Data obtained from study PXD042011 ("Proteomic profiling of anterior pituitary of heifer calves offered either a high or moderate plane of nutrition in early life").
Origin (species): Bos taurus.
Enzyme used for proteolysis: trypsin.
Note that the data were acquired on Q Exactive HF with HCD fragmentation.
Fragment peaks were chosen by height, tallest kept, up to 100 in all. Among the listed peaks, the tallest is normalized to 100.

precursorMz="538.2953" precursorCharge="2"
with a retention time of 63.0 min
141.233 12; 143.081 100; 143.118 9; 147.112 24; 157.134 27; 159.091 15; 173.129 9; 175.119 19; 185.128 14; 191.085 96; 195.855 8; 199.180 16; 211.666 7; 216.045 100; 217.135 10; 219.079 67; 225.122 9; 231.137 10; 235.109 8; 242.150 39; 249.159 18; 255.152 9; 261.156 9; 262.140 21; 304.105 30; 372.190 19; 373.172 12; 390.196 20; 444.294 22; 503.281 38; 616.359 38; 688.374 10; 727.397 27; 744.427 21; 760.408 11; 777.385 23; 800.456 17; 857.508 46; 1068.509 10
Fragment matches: y1 +K (147.112), y2 +D (262.140), y3 +Q (390.196), y4 +L (503.281), y5 +L (616.359), y6 +Q (744.427), y7 +L (857.508), b2 +SM (219.079), y3-H2O (372.190), y3-NH3 (373.172), y6-NH3 (727.397), a2 (191.085), internal LQ (242.150)
Top candidate: SMLQLLQDK
Certainty: confident, 99%
Modified residues: none | Formula: C46H82N12O15S | Monoisotopic mass: 1074.5743 Da | Error: +1.6 ppm | Cleavages seen: 7 of 8 | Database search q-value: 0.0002 | Protein's organism: Bos taurus | Observed mass: 1074.576 Da | Order not fixed by the main ion series: S1-M2